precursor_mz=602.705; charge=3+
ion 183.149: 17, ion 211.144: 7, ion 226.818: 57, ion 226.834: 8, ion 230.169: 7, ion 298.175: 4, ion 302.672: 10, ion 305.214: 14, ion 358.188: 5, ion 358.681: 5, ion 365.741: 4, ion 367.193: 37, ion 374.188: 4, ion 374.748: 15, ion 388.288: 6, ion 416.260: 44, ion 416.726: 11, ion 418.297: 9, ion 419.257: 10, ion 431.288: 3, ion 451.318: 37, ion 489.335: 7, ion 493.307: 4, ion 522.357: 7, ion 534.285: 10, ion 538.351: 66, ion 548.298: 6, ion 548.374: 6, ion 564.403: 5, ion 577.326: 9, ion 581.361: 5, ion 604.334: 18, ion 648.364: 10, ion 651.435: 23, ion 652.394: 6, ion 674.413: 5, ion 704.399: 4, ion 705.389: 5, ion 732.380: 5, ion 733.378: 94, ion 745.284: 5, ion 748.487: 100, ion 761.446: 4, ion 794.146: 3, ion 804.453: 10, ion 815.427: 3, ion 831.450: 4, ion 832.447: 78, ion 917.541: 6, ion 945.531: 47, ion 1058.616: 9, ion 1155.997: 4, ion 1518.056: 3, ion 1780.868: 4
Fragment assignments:
internal IP-CO	183.15
internal IP	211.14
internal PLS	298.18
tag ion	305.21
y4-H2O^2+	365.74
y4^2+	374.75
b1	419.26
y5^2+	431.29
y1	451.32
y2	538.35
b3	604.33
y3	651.44
a4	705.39
b4	733.38
y4	748.49
a5	804.45
b5-NH3	815.43
b5	832.45
a6	917.54
b6	945.53
b7	1058.62
Assignment: [TMTpro]-NGQEVLIPLSK[TMTpro] (prob. 0.99)
Modifications: a TMTpro tag on the N-terminus and a TMTpro tag on K11
Theoretical neutral mass: 1805.0908 Da
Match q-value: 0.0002
Organism: Bdellovibrio bacteriovorus
Measured neutral mass: 1805.093 Da
Order not shown by the fragments: G2-Q3

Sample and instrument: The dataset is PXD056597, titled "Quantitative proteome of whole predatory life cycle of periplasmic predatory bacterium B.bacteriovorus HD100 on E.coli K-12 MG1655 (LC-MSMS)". In terms of species, the sample is from Bdellovibrio bacteriovorus HD100. Sample conditions: strain: HD100 and K-12 MG1655; material: cell pellet; genotype: wild type; medium: Ca/HEPES buffer. The digest was prepared with trypsin. Data were collected on Orbitrap Fusion Lumos.